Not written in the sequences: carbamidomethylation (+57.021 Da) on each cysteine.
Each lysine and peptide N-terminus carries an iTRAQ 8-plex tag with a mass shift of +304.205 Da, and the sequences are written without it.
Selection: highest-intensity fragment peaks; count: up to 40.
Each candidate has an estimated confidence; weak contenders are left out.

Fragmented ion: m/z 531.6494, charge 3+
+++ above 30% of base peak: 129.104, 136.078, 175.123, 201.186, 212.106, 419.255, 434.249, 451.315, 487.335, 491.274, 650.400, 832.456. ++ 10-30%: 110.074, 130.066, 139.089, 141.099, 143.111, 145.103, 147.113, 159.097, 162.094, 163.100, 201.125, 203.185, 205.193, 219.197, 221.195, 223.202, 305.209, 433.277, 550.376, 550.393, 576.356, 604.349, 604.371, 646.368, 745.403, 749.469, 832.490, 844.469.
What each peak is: 451.32 y1; 550.39 y2; 434.25 b1; 491.27 b2; 604.37 b3; 832.46 b5; 576.36 a3; 305.21 whole tag
Interpretation: EGLLDPNVK (confidence 99%)
Chemical formula: C57[13C]14H121N17[15N]2O21 | Precursor mass error: -8.2 ppm | Explained intensity: 27% | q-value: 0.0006 | Organism: Felis catus | Order not fixed by the main ion series: L4-D5, P6-N7

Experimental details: The specimen is from Felis catus. The sample: time: 7 days post-infection. Digested with trypsin. The measurements were made on TripleTOF 5600.